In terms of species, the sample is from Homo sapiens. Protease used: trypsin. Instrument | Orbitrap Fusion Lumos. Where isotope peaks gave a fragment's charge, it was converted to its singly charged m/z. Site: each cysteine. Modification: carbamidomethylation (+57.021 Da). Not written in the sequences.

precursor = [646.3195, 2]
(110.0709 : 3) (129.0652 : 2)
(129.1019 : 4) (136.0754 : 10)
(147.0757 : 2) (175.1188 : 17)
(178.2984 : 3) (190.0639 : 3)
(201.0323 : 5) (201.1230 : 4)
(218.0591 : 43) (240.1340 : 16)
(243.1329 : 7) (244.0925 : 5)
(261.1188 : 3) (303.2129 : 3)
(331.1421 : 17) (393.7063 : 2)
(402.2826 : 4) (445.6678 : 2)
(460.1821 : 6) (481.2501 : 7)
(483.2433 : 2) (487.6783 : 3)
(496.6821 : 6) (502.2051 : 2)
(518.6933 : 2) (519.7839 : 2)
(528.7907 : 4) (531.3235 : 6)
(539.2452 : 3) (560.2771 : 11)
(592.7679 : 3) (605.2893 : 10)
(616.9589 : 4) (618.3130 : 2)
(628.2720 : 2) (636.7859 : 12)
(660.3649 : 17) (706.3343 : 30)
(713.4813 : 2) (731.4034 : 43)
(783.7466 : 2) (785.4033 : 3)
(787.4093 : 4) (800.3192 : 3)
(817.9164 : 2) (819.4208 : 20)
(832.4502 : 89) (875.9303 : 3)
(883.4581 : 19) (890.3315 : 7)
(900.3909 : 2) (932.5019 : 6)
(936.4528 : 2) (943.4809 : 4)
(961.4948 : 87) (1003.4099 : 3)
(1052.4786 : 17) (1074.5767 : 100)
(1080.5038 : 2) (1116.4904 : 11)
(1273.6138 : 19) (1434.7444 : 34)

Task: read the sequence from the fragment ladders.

The uncharged mass of the precursor at m/z 646.3195 (2+) is 1290.624 Da.

Reading the y ions from the C-terminus, with water plus a proton (19.018) as the start:
y1 175.1188: +156.1010 = R
y2 303.2129: +128.0941 = K
y3 402.2826: +99.0697 = V
y4 531.3235: +129.0409 = E
y5 660.3649: +129.0414 = E
y6 731.4034: +71.0385 = A
y7 832.4502: +101.0468 = T
y8 961.4948: +129.0446 = E
y9 1074.5767: +113.0819 = L/I
Last y -> MH+ (whole peptide): 217.06 = perhaps C(+57.02) + G (order unknown)

Reading from the N-terminal end, the b series starts at a proton (1.007):
b2 218.0591: +217.0518 = perhaps C(+57.02) + G (order unknown)
b3 331.1421: +113.0830 = L/I
b4 460.1821: +129.0400 = E

Combined: (217.0518 Da)LETAEEVKR. These steps give only the mass of each gap. Leu and Ile weigh the same, so both are written L.

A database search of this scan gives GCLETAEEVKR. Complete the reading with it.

217.0518 Da is GC(cam), whose residues add up to 217.052.
The peptide's calculated mass is 1290.624 Da.

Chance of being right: 0.99
Interpreted peaks: 175.1188 = y1; 190.0639 = a2; 218.0591 = b2; 243.1329 = internal LE; 303.2129 = y2; 331.1421 = b3; 402.2826 = y3; 460.1821 = b4; 481.2501 = y8^2; 528.7907 = y9-18^2; 531.3235 = y4; 660.3649 = y5; 731.4034 = y6; 832.4502 = y7; 943.4809 = y8-18; 961.4948 = y8; 1074.5767 = y9